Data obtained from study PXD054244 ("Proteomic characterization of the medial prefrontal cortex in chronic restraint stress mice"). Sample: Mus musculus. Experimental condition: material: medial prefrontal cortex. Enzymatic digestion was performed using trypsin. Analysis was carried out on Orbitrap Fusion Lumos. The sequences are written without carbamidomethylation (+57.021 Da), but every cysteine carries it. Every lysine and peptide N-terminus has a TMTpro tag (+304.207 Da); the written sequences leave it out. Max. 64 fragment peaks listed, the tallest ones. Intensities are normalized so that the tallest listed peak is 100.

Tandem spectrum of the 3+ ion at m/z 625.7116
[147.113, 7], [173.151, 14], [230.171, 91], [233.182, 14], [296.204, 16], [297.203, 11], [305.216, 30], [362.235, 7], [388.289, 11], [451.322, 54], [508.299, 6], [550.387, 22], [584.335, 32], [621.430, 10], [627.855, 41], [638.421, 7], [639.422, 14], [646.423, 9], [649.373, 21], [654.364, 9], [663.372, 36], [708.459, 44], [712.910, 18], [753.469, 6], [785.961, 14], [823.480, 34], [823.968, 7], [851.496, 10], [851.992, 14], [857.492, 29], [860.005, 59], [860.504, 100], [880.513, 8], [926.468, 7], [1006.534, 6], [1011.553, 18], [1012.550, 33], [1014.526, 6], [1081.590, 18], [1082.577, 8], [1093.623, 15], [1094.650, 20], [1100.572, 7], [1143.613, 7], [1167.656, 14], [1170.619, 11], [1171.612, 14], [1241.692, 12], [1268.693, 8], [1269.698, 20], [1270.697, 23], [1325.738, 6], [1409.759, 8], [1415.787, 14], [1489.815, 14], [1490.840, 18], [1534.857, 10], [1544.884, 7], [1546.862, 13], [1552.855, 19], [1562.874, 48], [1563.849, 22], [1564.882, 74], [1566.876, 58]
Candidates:
1. GKGGSGDSAVK (prob. 99%)
Modified residues: only the fixed ones | Formula: C62[13C]21H142N16[15N]6O25 | Error: +4.6 ppm | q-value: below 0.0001 | Neutral mass: 1874.113 Da
Peak labels: 305.216 intact tag, 362.235 b1+, 451.322 y1+, 550.387 y2+, 584.335 b7++, 621.430 y3+, 627.855 b8++, 654.364 b9-H2O++, 663.372 b9++, 708.459 y4+, 712.910 b10++, 823.480 y5+, 880.513 y6+, 1006.534 y8-H2O+, 1081.590 y9+, 1167.656 b7+, 1325.738 b9+